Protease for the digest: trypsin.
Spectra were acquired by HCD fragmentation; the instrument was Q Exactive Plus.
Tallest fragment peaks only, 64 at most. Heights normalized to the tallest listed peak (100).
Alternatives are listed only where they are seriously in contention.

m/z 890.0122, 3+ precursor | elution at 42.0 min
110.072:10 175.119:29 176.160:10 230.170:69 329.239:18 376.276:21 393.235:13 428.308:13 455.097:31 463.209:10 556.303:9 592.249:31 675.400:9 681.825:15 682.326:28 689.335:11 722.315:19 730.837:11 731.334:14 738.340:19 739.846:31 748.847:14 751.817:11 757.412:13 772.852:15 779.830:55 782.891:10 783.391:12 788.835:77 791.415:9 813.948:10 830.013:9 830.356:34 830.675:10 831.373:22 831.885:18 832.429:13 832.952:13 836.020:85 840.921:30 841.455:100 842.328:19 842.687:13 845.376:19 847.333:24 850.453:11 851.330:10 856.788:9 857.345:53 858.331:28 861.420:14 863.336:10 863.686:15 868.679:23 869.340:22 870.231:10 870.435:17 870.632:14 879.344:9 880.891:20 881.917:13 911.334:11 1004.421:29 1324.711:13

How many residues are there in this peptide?
The peptide has 19 residues.

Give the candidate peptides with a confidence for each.
(+229.16)-YYMSDDISRDS(+79.97)DGM(+15.99)DEQC(+57.02)R (strong, 95%)

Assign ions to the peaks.
- y1, 175.119
- cleaved tag, 230.170
- b1, 393.235
- y3, 463.209
- b2, 556.303
- y4, 592.249
- b10²⁺, 738.340
- b11-H3PO4²⁺, 772.852
- b12-H3PO4²⁺, 830.356
- y7-CH4SO, 847.333
- prec-H3PO4³⁺, 857.345
- prec-CH4SO³⁺, 868.679
- b12²⁺, 879.344
- y7, 911.334
- b6, 1004.421

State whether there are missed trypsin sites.
Yes; the enzyme missed 1, after R9.

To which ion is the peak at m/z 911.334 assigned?
Peak m/z 911.334 -> y7: the last 7 residues (GMDEQCR), charge 1+.